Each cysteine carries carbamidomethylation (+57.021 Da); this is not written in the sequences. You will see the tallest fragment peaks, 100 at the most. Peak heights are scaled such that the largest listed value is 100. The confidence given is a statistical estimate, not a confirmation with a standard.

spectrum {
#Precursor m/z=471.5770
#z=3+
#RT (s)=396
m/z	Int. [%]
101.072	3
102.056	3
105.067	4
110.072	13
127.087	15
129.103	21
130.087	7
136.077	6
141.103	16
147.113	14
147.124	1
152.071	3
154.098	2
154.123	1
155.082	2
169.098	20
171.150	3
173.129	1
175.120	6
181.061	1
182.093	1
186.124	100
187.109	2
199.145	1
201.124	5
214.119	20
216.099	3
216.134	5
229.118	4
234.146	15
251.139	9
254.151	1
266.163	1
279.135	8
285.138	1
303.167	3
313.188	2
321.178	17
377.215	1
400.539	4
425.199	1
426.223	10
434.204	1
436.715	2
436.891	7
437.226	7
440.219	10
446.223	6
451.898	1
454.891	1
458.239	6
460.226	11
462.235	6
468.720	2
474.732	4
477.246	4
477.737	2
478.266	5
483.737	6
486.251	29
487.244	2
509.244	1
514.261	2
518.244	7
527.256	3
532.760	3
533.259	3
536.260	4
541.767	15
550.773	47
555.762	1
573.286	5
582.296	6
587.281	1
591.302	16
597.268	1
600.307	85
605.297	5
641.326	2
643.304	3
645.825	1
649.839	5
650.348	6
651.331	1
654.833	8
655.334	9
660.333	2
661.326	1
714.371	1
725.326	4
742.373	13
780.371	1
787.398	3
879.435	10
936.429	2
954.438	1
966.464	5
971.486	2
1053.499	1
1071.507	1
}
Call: NVVEVREEHSSK (very strong, 99%)
PTMs: none
Calculated monoisotopic mass: 1411.7056 Da
Precursor mass error: +2.6 ppm
Share of listed intensity explained: 60%
Protein match: Semenogelin-1 (SEMG1, P04279)
Position in protein: 222-233
Species: Homo sapiens
Precursor neutral mass: 1411.709 Da
Ions assigned:
| m/z | ion |
|---|---|
| 186.124 | a2 |
| 600.307 | y10^2+ |
| 550.773 | y9^2+ |
| 486.251 | y8^2+ |
| 129.103 | y1-H2O |
| 214.119 | b2 |
| 321.178 | y3 |
| 591.302 | y10-H2O^2+ |
| 541.767 | y9-H2O^2+ |
| 234.146 | y2 |
| 147.113 | y1 |
| 110.072 | immonium H |
| 130.087 | y1-NH3 |
| 458.239 | y4 |
| 216.134 | y2-H2O |
| 201.124 | int VE-CO |
| 649.839 | y11^2+ |
| 400.539 | y10^3+ |
| 477.246 | y8-H2O^2+ |
| 229.118 | int VE |
| 102.056 | immonium E |
| 303.167 | y3-H2O |
| 171.150 | int VV-CO |
| 436.715 | y7^2+ |
| 477.737 | y8-NH3^2+ |
| 641.326 | y11-NH3^2+ |
| 313.188 | b3 |
| 971.486 | y8 |
| 514.261 | int EVRE |
| 285.138 | y5-H2O^2+ |
| 587.281 | y5 |
| 199.145 | int VV |

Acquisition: The sample material stems from Homo sapiens. Sample details: material: ejaculated spermatozoa. The technique used to fragment the peptides was HCD.